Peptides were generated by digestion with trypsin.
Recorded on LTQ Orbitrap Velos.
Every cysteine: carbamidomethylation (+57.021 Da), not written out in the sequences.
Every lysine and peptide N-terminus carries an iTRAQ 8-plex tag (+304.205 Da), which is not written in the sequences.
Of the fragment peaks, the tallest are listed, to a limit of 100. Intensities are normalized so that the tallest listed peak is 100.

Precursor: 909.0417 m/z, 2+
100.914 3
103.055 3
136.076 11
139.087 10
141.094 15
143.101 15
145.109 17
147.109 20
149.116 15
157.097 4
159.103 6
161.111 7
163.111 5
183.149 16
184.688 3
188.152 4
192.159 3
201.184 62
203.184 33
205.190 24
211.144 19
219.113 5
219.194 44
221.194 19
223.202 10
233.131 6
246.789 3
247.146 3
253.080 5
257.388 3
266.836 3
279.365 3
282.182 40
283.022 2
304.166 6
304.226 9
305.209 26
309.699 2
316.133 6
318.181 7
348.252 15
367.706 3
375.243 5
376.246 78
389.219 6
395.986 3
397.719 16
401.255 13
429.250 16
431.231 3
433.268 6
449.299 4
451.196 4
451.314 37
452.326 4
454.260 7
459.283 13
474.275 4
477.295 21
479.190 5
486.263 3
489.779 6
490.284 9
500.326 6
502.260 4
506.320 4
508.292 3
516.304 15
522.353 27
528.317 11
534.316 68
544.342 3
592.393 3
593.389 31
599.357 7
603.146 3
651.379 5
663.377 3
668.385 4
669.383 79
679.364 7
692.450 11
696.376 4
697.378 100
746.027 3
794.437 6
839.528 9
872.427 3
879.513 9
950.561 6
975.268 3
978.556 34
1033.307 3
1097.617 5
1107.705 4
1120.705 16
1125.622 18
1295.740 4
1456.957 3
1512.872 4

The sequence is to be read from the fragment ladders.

Neutral mass 1816.069 Da (precursor m/z 909.0417, 2+).

Series: y; read from: C-terminus; start: water plus a proton (19.018):
y1 451.314: +432.296 = K(+304.21)
y2 522.353: +71.039 = A
y3 593.389: +71.036 = A
y4 692.450: +99.061 = V
y5 839.528: +147.078 = F
y(n) 1120.705: +281.177 = a gap, left open
Gap between the last y ion and the whole peptide (MH+): 696.37 = a gap, left open

From a start of one proton (1.007), the b ions read from the N-terminal end:
b1 376.246: +375.239 = A with the terminal +304.21
b2 477.295: +101.049 = T
b3 534.316: +57.021 = G
b4 697.378: +163.062 = Y
b5 794.437: +97.059 = P
b7 978.556: +184.119 = a gap that may be A + L/I (this step gives no order)
b8 1125.622: +147.066 = F
b10 1295.740: +170.118 = a gap that may be A + V, or G + L/I (this step gives no order)
Mass difference, last b ion to MH+ minus H2O: 503.33 = a gap that may be A + K(+304.21) (this step gives no order)

These steps get as far as ATGYP[gap 184.119]FVAAK, leaving the gaps open.

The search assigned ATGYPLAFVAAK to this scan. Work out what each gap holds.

184.119 = LA (calculated 184.121)
Calculated mass 1816.071 Da; observed 1816.069 Da.

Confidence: secure
Peak labels:
  136.08 immonium Y
  183.15 int(PL-CO)
  211.14 int(PL)
  219.11 int(AF)
  282.18 int(PLA)
  305.21 cleaved tag
  318.18 int(AFV)
  348.25 a1
  376.25 b1
  389.22 int(AFVA)
  429.25 int(PLAF)
  449.30 a2
  451.31 y1
  459.28 b2-H2O
  477.30 b2
  506.32 a3
  516.30 b3-H2O
  522.35 y2
  528.32 int(PLAFV)
  534.32 b3
  593.39 y3
  669.38 a4
  679.36 b4-H2O
  692.45 y4
  697.38 b4
  794.44 b5
  839.53 y5
  950.56 a7
  978.56 b7
  1097.62 a8
  1120.71 y8
  1125.62 b8
  1295.74 b10